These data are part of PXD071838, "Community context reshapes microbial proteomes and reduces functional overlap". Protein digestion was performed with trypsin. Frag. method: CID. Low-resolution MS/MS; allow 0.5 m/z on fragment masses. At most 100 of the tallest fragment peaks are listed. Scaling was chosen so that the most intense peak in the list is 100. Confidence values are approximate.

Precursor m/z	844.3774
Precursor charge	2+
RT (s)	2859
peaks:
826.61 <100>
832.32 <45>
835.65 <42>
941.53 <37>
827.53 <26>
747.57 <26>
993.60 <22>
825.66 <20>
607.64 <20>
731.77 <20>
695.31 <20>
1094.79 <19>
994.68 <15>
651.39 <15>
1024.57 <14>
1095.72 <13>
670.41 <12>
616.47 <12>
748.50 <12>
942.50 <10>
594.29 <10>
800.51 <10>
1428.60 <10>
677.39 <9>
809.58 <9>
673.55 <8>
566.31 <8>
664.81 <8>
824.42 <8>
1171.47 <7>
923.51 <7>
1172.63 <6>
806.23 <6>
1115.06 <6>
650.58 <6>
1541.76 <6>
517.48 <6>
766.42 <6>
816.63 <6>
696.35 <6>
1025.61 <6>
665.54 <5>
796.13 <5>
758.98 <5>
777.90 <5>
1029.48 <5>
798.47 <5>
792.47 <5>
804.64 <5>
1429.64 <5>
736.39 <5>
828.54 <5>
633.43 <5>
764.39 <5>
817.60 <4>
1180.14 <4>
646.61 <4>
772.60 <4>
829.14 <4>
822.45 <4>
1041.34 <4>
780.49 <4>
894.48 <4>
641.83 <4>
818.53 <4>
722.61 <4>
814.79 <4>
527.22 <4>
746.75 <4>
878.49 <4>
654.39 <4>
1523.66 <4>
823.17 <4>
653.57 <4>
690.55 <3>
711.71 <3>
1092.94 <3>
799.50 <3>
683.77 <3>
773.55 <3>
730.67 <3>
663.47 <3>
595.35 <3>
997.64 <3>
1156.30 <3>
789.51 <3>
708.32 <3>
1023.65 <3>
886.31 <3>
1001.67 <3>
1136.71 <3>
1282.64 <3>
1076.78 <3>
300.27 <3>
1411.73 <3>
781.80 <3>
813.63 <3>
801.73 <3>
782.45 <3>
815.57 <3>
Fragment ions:
y4	517.48
y6	747.57
y8	993.60
y9	1094.79
y10^2	616.47
y12^2	731.77
b5	594.29
b6	695.31
b8	941.53
b10	1171.47
b12	1428.60
b13	1541.76
y10-18^2	607.64
b6-18	677.39
b7-18	824.42
b8-18	923.51
b9-18	1024.57
b11-18	1282.64
b13-18	1523.66
a5	566.31
parent-18^2	835.65
b5+i	595.35
b6+i	696.35
y6+i	748.50
b8+i	942.50
y8+i	994.68
y9+i	1095.72
b10+i	1172.63
b12+i	1429.64
Possible peptides:
- (-17.03)-QDDDHTFVTEEQIK, 99%
Modified residues: cyclisation to pyroglutamate on the N-terminus
Chemical formula: C72H106N18O29
Calculated monoisotopic mass: 1686.7373 Da
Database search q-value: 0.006
Protein match: Threonine--tRNA ligase (thrS, A0A1M6AUL9)
Protein's organism: Butyrivibrio fibrisolvens
Precursor neutral mass: 1686.740 Da